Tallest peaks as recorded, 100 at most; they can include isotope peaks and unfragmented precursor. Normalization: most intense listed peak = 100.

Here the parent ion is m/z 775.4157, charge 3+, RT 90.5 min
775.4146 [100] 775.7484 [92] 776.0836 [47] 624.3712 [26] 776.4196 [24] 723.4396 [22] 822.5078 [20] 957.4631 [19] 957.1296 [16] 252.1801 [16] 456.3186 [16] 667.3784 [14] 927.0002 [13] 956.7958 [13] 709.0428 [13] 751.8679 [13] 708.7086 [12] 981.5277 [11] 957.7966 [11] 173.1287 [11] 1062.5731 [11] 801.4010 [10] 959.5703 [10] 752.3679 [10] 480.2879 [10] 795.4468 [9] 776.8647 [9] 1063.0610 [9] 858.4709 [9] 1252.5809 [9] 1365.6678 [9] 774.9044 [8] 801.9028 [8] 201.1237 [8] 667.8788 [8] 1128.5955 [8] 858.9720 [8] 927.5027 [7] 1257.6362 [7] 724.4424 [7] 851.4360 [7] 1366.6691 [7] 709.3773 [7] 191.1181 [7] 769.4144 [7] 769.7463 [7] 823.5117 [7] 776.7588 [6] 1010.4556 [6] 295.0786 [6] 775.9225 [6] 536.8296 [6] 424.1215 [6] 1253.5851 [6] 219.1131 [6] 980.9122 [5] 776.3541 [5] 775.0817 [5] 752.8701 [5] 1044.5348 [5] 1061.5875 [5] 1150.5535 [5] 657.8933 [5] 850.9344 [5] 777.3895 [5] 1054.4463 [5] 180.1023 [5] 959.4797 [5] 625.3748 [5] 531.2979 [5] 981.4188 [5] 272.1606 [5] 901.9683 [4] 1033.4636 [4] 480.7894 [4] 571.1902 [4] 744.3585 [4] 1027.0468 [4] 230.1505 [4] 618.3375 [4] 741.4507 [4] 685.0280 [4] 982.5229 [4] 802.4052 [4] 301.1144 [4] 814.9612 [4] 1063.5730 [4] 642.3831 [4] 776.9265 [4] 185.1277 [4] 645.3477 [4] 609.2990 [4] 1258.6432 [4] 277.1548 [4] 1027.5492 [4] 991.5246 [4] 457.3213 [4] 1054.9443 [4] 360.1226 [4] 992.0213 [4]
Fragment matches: 185.1277 is y1 +R[Label:13C(6)15N(4)]; 624.3712 is y5; 723.4396 is y6 +V; 822.5078 is y7 +V; 959.5703 is y8 +H; 480.2879 is y8^2+; 536.8296 is y9^2+ +I; 657.8933 is y11^2+ +LE; 814.9612 is y14^2+ +AQD; 858.4709 is y15^2+ +S; 927.0002 is y16^2+ +H; 991.5246 is y17^2+ +E; 1027.0468 is y18^2+ +A; 685.0280 is y18^3+; 708.7086 is y19^3+ +A; 201.1237 is b2 +TV; 272.1606 is b3 +A; 609.2990 is b6 +AEH; 1010.4556 is b10; 1252.5809 is b12 +LE; 1365.6678 is b13 +I; 751.8679 is b14^2+ +H; 801.4010 is b15^2+ +V; 850.9344 is b16^2+ +V; 173.1287 is a2; 769.4144 is prec-H2O^3+; 775.4146 is prec^3+; 480.7894 is y8^2+ isotope; 625.3748 is y5 isotope; 709.0428 is y19^3+ isotope; 709.3773 is y19^3+ 2nd isotope; 724.4424 is y6 isotope; 752.3679 is b14^2+ isotope; 752.8701 is b14^2+ 2nd isotope; 769.7463 is prec-H2O^3+ isotope; 775.7484 is prec^3+ isotope; 776.0836 is prec^3+ 2nd isotope; 776.4196 is prec^3+ 3rd isotope; 801.9028 is b15^2+ isotope; 802.4052 is b15^2+ 2nd isotope; 823.5117 is y7 isotope; 851.4360 is b16^2+ isotope; 858.9720 is y15^2+ isotope; 927.5027 is y16^2+ isotope; 992.0213 is y17^2+ isotope; 1027.5492 is y18^2+ isotope; 1253.5851 is b12 isotope; 1366.6691 is b13 isotope
Candidates: {"TVAAEHSAQDLEIHVVPTLQR[Label:13C(6)15N(4)]": 0.99}
Modifications: a heavy SILAC label on R21; Formula: C94[13C]6H164N26[15N]4O33; Cleavages seen: 13 of 20; Protein: Serine/threonine-protein phosphatase PP2A 65 kDa regulatory subunit (Pp2A-29B, P36179); Protein positions: 116-136; Residues whose order the peaks leave open: T1-V2, A8-D10, L11-E12, P17-Q20

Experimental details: This sample is of Drosophila melanogaster origin. Sample conditions: strain: S2R+; material: cells; silac mix: Hakai knockdown (heavy) vs lacZ control knockdown (light), forward. Protease used: trypsin. The spectra come from Q Exactive Plus, and fragmentation was by HCD.